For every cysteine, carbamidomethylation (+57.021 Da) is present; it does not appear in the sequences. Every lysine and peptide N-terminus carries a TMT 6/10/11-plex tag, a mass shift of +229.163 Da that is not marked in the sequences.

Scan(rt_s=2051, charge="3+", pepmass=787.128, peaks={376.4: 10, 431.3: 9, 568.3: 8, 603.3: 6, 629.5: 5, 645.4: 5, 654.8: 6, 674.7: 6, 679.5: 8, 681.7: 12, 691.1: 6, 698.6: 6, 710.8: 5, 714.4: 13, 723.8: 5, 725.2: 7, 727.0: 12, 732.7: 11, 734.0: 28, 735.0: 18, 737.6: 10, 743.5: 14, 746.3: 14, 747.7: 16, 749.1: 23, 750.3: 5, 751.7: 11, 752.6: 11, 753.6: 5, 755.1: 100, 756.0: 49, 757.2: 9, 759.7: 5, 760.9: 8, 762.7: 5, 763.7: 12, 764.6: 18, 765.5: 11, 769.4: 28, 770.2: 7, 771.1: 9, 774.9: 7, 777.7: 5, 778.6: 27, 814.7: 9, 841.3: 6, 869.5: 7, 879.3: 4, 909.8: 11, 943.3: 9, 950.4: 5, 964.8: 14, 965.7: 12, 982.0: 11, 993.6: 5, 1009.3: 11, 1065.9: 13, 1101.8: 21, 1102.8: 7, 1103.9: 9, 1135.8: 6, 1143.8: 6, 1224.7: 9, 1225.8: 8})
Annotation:
y1 376.4
y3 603.3
y4 732.7
y5 869.5
y8 1224.7
y10^2 841.3
y11^2 909.8
y13^2 1009.3
b4 679.5
b5 778.6
b6 1135.8
b6^2 568.3
b8^2 681.7
b9^2 746.3
b10^2 814.7
b11^2 879.3
b12^2 943.3
y4-18 714.4
y8 isotope 1225.8
First choice: LAQHVKPEEHEQVK
Conf.: secure, 99%
PTMs: only the fixed ones; Elemental formula: C97[13C]12H178N25[15N]3O29; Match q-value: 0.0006; Protein's organism: Homo sapiens; Precursor neutral mass: 2358.362 Da; Residues the ladder does not order: A2-Q3, P7-E8

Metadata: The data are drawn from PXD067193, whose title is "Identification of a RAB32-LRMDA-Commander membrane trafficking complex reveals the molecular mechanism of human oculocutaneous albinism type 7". Material from Homo sapiens was analysed. Conditions of this sample: material: GFP-trap pulldown from cultured cells; treatment: GFP-trap pull-down; method: TMT 10plex, high-pH fractionated, SPS-MS3, Proteome Discoverer result file. Proteins were proteolysed with trypsin. The fragmentation method was CID. MS2 resolution: low (0.5 m/z tolerance).